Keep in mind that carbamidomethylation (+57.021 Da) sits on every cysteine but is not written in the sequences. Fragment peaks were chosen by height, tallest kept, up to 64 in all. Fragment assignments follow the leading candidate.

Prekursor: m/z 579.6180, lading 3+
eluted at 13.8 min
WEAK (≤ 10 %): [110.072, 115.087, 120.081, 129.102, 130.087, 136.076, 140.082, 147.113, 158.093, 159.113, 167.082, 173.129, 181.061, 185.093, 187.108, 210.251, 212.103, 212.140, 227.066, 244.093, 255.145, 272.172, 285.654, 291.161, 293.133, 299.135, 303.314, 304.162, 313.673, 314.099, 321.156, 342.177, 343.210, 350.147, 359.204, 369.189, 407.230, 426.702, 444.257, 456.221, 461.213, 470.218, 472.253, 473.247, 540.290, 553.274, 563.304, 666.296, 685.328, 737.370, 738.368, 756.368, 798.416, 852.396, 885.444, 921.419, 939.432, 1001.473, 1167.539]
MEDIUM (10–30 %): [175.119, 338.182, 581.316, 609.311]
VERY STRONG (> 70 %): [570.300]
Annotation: 110.072: imm(H), 158.093: y1-NH3, 159.113: a2, 167.082: int SP-H2O, 175.119: y1, 185.093: int SP, 187.108: b2, 212.103: int PN, 244.093: int QD, 255.145: y2-NH3, 272.172: y2, 285.654: y5++, 299.135: int PNS, 342.177: y3-NH3, 343.210: b3, 359.204: y3, 369.189: b6++, 426.702: b7++, 444.257: a4, 456.221: y4-NH3, 461.213: b8-H2O++, 470.218: b8++, 472.253: b4, 473.247: y4, 553.274: y5-NH3, 570.300: y5, 581.316: a5, 609.311: b5, 685.328: y6, 737.370: b6, 798.416: y7, 852.396: b7, 885.444: y8, 921.419: b8-H2O, 939.432: b8, 1167.539: b10
Possible sequences: {"SVREHQDSLDPNSPR": "99%"}
Mods: none
Mass error: +4.8 ppm
Matched intensity: 75%
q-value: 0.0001
Source protein: Cytochrome P450 2F2 (Cyp2f2, P33267)
Residues: 248-262
Precursor neutral mass: 1735.832 Da

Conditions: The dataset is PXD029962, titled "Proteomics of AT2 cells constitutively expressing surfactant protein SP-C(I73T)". The specimen is from Mus musculus. Sample conditions: strain: C57BL/6J; material: isolated lung alveolar type 2 cells; genotype: Sftpc I73T knock-in (I73T/CreERT). Digestion enzyme: trypsin. Instrument: Q Exactive HF (fragmentation by HCD).